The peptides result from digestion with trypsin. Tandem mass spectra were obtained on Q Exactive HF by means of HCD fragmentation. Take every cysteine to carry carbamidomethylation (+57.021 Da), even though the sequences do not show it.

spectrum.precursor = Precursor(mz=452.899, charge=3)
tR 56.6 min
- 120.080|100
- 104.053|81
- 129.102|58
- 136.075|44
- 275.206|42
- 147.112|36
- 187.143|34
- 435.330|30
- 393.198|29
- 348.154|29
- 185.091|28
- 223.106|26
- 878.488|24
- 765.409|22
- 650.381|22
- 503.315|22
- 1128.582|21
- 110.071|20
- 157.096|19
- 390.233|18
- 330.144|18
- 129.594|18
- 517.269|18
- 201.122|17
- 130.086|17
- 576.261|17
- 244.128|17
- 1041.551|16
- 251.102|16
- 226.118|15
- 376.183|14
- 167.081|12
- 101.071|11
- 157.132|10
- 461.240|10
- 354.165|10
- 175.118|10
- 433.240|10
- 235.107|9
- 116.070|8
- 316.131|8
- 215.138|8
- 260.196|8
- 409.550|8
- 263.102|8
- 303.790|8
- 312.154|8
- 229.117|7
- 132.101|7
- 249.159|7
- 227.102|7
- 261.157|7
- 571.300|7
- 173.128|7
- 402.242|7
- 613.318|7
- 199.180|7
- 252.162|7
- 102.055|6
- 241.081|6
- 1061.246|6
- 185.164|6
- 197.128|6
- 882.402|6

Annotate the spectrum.
immonium M (104.053); immonium F (120.080); y1-18 (129.102); y2-17(2+) (129.594); y1-17 (130.086); immonium Y (136.075); y1 (147.112); int PS-28 (157.096); int PS-18 (167.081); int PS (185.091); int LD-28 (201.122); int SY-28 (223.106); int LD (229.117); int DF-28 (235.107); int DK (244.128); int SY (251.102); y4(2+) (252.162); int FL (261.157); int DF (263.102); y2 (275.206); b3 (316.131); int PSY-18 (330.144); int PSY (348.154); int LDF (376.183); y3 (390.233); int PSYL (461.240); y4 (503.315); int PSYLD (576.261); y10(2+) (613.318); y5 (650.381); y6 (765.409); y7 (878.488); y8 (1041.551); y9 (1128.582)

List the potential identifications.
MPSYLDFLDKK
ID confidence: 99%
Next best: -

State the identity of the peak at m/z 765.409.
Assignment for m/z 765.409: y6, i.e. the last 6 residues (DFLDKK), charge 1+.

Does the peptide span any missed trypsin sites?
Cleavage did not occur after K10; the total is 1.

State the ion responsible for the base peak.
That's immonium F at m/z 120.080, in other words the immonium ion of phenylalanine.

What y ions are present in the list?
y1, y2, y3, y4, y5, y6, y7, y8, y9 and y10.